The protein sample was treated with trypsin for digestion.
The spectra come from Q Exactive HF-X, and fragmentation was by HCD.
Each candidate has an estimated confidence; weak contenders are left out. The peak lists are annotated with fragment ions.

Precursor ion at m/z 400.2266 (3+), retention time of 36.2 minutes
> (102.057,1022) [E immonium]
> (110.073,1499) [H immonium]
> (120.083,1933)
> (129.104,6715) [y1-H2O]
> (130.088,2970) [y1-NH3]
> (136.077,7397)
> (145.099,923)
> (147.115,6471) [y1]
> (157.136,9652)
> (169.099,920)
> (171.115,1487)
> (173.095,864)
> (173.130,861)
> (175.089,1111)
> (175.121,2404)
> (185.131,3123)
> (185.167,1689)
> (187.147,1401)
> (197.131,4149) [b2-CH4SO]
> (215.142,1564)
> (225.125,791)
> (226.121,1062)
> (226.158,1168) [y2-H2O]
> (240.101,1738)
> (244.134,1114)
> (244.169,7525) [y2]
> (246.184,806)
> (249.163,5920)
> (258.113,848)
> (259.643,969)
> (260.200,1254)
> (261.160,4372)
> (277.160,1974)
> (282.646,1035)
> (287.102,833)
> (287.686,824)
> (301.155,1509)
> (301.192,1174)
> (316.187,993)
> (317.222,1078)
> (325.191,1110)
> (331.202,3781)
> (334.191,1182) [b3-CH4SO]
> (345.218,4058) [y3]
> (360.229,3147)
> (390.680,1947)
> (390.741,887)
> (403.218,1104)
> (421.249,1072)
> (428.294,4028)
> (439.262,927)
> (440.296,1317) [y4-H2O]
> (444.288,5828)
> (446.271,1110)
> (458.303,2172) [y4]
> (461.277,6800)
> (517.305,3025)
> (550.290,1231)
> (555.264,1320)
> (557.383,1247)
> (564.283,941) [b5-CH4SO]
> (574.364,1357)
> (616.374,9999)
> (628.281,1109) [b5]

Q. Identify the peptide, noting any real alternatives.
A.
#1 M[Oxidation]LHETLITPK (99%)